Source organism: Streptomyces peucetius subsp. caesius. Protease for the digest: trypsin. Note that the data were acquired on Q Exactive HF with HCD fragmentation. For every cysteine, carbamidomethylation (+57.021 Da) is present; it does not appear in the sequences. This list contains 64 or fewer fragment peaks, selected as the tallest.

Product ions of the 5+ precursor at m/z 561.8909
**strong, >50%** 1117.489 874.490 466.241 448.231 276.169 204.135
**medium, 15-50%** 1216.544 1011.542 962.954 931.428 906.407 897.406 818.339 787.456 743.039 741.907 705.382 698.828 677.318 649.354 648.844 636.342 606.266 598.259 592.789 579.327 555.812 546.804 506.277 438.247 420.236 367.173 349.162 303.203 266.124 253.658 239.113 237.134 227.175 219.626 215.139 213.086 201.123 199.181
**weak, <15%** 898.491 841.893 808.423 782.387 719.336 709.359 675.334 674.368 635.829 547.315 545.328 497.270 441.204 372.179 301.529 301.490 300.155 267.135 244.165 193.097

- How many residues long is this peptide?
  26 residues long.

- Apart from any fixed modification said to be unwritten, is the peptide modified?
  None.

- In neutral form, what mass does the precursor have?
  With 1.00728 as the proton mass, (m/z − 1.00728) × 5 = 2804.418 Da.

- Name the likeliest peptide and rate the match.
  AGHTVIGYDRNPDLADVHSLEELVGK [99%]

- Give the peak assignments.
  448.231,b5-H2O+
204.135,y2+
466.241,b5+
874.490,y8+
349.162,b4-H2O+
506.277,y9++
303.203,y3+
367.173,b4+
787.456,y7+
266.124,b3+
555.812,y10++
438.247,a5+
201.123,TV internal
592.789,b11++
1011.542,y9+
698.828,b13++
705.382,y13++
237.134,VH internal
648.844,y12++
743.039,y20+++
636.342,b7+
546.804,y10-H2O++
213.086,PD internal
239.113,HT internal
579.327,b6+
674.368,y6+
545.328,y5+
497.270,y9-H2O++
300.155,DLA internal
782.387,b15-NH3++
372.179,LEE internal

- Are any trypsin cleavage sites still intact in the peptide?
  1 found, after R10.

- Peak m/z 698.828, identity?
  It is b13++ at m/z 698.828: the first 13 residues (AGHTVIGYDRNPD), charge 2+.

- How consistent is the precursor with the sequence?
  By calculation the m/z is 561.8891, which means an error of +3.1 ppm.

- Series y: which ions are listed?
  y2, y3, y5, y6, y7, y8, y9, y10, y12, y13 and y20.